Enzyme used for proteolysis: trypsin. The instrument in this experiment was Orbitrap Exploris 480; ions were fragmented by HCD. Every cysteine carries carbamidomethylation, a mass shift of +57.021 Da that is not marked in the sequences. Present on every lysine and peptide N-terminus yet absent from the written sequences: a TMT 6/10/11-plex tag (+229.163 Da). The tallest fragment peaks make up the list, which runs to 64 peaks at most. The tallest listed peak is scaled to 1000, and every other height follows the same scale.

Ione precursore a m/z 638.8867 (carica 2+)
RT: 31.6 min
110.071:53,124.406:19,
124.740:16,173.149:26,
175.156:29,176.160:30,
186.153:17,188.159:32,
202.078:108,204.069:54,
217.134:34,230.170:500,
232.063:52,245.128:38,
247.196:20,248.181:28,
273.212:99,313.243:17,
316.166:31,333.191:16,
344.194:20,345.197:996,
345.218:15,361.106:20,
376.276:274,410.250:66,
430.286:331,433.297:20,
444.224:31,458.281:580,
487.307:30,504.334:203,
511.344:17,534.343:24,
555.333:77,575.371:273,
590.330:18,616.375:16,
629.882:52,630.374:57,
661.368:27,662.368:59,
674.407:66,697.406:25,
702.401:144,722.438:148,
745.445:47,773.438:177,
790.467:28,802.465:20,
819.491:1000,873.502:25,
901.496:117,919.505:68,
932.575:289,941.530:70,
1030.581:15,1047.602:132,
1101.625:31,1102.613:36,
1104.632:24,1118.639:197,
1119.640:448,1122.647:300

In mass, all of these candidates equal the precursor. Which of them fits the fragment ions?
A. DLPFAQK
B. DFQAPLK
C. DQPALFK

Final answer: A, DLPFAQK. Count of matched b and y ions: 13 for A, 4 for B and 4 for C.

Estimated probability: 98%
Identified fragments:
217.134  int. PF-CO
230.170  tag ion
245.128  int. PF
316.166  int. PFA
345.197  b1
376.276  y1
410.250  y5++
430.286  a2
444.224  int. PFAQ
458.281  b2
487.307  y2-NH3
504.334  y2
555.333  b3
575.371  y3
629.882  p-H2O++
630.374  p-NH3++
674.407  a4
702.401  b4
722.438  y4
745.445  a5
773.438  b5
802.465  y5-NH3
819.491  y5
873.502  a6
901.496  b6
932.575  y6